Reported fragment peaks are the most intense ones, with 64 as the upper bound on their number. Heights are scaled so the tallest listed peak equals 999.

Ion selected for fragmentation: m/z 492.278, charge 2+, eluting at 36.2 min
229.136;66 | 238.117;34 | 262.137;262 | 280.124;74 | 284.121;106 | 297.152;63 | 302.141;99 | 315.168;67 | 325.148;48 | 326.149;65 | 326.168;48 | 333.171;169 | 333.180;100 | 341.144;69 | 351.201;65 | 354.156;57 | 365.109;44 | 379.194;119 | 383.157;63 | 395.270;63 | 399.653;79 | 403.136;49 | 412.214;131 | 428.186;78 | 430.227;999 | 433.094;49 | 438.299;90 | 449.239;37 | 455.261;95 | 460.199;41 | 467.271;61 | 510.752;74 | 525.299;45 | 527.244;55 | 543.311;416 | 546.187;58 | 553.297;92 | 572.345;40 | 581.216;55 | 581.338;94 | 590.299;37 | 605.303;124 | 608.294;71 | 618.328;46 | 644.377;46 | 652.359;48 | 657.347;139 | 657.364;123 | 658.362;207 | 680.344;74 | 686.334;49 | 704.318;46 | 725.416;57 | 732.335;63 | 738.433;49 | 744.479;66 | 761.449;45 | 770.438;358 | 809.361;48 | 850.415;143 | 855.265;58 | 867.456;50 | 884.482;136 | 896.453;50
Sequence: VNLNLPADK, 0.99
Modifications: none | Elemental formula: C43H74N12O14 | Calculated mass: 982.5447 Da | Bond coverage: 7 of 8 | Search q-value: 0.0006 | Measured neutral mass: 982.541 Da | Order not fixed by the main ion series: D8-K9
Explained peaks:
229.136;66 (unassigned) | 238.117;34 (unassigned) | 262.137;262 (y2) | 280.124;74 (unassigned) | 284.121;106 (PAD internal) | 297.152;63 (unassigned) | 302.141;99 (unassigned) | 315.168;67 (y3-H2O) | 325.148;48 (unassigned) | 326.149;65 (unassigned) | 326.168;48 (unassigned) | 333.171;169 (unassigned) | 333.180;100 (y3) | 341.144;69 (unassigned) | 351.201;65 (unassigned) | 354.156;57 (unassigned) | 365.109;44 (unassigned) | 379.194;119 (unassigned) | 383.157;63 (unassigned) | 395.270;63 (unassigned) | 399.653;79 (unassigned) | 403.136;49 (unassigned) | 412.214;131 (y4-H2O) | 428.186;78 (unassigned) | 430.227;999 (y4) | 433.094;49 (unassigned) | 438.299;90 (unassigned) | 449.239;37 (unassigned) | 455.261;95 (NLNL internal) | 460.199;41 (unassigned) | 467.271;61 (unassigned) | 510.752;74 (unassigned) | 525.299;45 (y5-H2O) | 527.244;55 (unassigned) | 543.311;416 (y5) | 546.187;58 (unassigned) | 553.297;92 (unassigned) | 572.345;40 (unassigned) | 581.216;55 (unassigned) | 581.338;94 (unassigned) | 590.299;37 (unassigned) | 605.303;124 (unassigned) | 608.294;71 (unassigned) | 618.328;46 (unassigned) | 644.377;46 (unassigned) | 652.359;48 (unassigned) | 657.347;139 (unassigned) | 657.364;123 (y6) | 658.362;207 (unassigned) | 680.344;74 (unassigned) | 686.334;49 (unassigned) | 704.318;46 (unassigned) | 725.416;57 (unassigned) | 732.335;63 (unassigned) | 738.433;49 (unassigned) | 744.479;66 (unassigned) | 761.449;45 (unassigned) | 770.438;358 (y7) | 809.361;48 (unassigned) | 850.415;143 (unassigned) | 855.265;58 (unassigned) | 867.456;50 (y8-NH3) | 884.482;136 (y8) | 896.453;50 (unassigned)

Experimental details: Proteolytic enzyme: trypsin. These spectra were measured on timsTOF Pro.